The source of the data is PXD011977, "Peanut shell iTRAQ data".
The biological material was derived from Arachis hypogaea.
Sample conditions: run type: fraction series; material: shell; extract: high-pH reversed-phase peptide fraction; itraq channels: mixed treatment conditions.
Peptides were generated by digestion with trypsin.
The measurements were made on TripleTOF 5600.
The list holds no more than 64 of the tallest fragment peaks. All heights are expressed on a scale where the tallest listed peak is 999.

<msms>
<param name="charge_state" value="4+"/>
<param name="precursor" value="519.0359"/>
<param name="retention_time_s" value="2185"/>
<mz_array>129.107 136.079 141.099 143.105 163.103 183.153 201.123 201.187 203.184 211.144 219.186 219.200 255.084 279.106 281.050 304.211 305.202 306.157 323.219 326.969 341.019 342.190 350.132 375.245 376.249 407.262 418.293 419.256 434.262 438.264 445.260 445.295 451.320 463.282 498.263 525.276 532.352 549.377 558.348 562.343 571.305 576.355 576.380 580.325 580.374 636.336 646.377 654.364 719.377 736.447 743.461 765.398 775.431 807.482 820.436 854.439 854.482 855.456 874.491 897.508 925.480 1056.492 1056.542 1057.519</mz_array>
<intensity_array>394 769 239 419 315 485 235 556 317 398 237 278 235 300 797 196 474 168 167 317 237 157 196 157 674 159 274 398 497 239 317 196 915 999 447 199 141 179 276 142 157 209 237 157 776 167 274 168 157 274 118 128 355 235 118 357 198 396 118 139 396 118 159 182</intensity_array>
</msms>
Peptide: (itraq8)-ASIYN(deam)AMPLAGVEK(itraq8)
Confidence in the match: 98%
Modifications: an iTRAQ 8-plex tag on the N-terminus, deamidation on N5 and an iTRAQ 8-plex tag on K14; Formula: C79[13C]14H153N21[15N]2O27S; Mass error: -14.1 ppm; Explained intensity: 25%; Backbone bonds with an ion: 9 of 13; From protein: Phosphoserine aminotransferase (Ahy_Scaffold1g107191, A0A444WUY4); Position in protein: 397-410; Species: Arachis hypogaea; Observed mass: 2072.114 Da
Ions assigned:
350.13  YN(deam)A internal
376.25  b1
451.32  y1
463.28  b2
558.35  b3-H2O
562.34  y2-H2O
576.36  b3
736.45  y4
807.48  y5
854.44  b5
925.48  b6
1056.54  b7